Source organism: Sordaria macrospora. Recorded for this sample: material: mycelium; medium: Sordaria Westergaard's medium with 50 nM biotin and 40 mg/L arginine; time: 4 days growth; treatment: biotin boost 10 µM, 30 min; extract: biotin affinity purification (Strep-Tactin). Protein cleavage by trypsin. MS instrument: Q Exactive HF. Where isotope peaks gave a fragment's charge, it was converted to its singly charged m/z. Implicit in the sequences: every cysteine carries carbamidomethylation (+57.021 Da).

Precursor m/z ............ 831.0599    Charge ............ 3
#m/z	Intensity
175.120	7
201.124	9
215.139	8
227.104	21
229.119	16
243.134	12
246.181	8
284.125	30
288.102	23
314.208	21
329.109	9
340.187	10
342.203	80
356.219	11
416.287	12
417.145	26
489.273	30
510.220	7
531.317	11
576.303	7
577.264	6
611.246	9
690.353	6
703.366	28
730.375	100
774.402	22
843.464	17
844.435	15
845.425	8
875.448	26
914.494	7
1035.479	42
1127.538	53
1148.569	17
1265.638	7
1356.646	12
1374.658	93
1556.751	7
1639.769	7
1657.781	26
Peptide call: [Formyl]-TVIFSGGGSPGEPEICTAGDDGLVK, probability 85%; T[Formyl]VIFSGGGSPGEPEICTAGDDGLVK, probability 5%
Same sequence; the site is what is uncertain.
Precursor mass error: -0.2 ppm
Explained intensity: 65%
Cleavages seen: 15 of 24
Protein match: PRO11 (pro11, A0A8S8ZGG8)
Residues: 434-458
Species: Sordaria macrospora
Measured neutral mass: 2490.158 Da
Residues whose order the peaks leave open: T1-V2, G8-S9, P10-E12, P13-E14, G19-D20, G22-L23, V24-K25
Peak labels (best match):
* 201.124 = a2
* 215.139 = int(EI-CO)
* 227.104 = int(EP)
* 229.119 = b2
* 243.134 = int(EI)
* 246.181 = y2
* 284.125 = int(PGE)
* 314.208 = a3
* 340.187 = int(PEI)
* 342.203 = b3
* 416.287 = y4
* 489.273 = b4
* 510.220 = int(PGEPE)
* 531.317 = y5
* 576.303 = b5
* 690.353 = b7
* 703.366 = y7
* 774.402 = y8
* 875.448 = y9
* 1035.479 = y10
* 1148.569 = y11
* 1356.646 = y13-H2O
* 1374.658 = y13
* 1639.769 = y16-H2O
* 1657.781 = y16